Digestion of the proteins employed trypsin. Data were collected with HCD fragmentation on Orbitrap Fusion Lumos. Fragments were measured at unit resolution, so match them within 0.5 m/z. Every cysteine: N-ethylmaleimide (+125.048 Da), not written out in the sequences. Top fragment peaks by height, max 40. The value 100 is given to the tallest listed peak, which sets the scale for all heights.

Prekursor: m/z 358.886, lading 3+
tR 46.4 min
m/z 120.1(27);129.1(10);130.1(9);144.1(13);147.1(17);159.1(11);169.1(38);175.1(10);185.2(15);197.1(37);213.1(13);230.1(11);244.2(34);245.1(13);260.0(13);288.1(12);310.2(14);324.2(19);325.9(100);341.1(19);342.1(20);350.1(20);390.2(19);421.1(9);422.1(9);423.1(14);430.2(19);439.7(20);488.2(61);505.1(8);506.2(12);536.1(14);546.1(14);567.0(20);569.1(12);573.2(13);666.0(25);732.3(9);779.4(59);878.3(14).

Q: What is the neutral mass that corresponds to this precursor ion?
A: 1073.636 Da, where the mass equals 3 times (m/z − 1.00728).

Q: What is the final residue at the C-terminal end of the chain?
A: Lysine, i.e. K.

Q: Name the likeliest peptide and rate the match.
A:
#1 VPVIVHWPK - 0.99

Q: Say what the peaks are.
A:
y1: 147.1
y2: 244.2
y3: 430.2
y4: 567.0
y6: 779.4
y6^2+: 390.2
y7: 878.3
y7^2+: 439.7
y8^2+: 488.2
y8^3+: 325.9
b2: 197.1
a2: 169.1
Imm-W: 159.1

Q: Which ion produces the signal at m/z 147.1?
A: At m/z 147.1: y1, corresponding to the last residue (K), charge 1+.

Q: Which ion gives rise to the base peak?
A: The identity of the m/z 325.9 peak is y8^3+: the last 8 residues (PVIVHWPK), charge 3+.

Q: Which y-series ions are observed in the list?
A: y1, y2, y3, y4, y6, y7 and y8.